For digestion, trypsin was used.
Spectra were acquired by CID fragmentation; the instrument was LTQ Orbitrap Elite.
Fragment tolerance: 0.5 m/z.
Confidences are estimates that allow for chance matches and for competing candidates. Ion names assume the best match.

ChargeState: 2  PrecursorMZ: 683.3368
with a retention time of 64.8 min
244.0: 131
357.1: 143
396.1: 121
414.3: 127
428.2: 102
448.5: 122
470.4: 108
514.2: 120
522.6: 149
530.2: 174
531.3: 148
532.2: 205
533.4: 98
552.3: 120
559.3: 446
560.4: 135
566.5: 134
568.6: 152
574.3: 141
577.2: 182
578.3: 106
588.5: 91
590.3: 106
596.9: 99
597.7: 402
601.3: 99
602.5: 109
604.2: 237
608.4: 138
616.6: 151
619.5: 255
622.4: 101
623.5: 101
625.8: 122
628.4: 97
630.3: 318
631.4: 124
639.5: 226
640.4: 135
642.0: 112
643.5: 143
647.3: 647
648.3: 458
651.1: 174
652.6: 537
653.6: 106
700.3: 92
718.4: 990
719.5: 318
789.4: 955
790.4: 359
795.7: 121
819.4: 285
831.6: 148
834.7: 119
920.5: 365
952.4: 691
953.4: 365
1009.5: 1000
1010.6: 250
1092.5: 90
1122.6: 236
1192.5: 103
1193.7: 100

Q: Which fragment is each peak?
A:
y4 532.2
y5 647.3
y6 718.4
y7 789.4
y8 952.4
y9 1009.5
y10 1122.6
y11 1193.7
y11++ 597.7
b4 357.1
b5 414.3
b6 577.2
b11 1092.5
b6-H2O 559.3
y4 isotope 533.4
b6-H2O isotope 560.4
y7 isotope 790.4
y8 isotope 953.4
y9 isotope 1010.6

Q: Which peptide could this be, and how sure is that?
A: TAALGYAADEEVR
ID confidence: 0.99

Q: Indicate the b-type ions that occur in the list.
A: b4, b5, b6 and b11.

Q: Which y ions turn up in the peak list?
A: y4, y5, y6, y7, y8, y9, y10 and y11.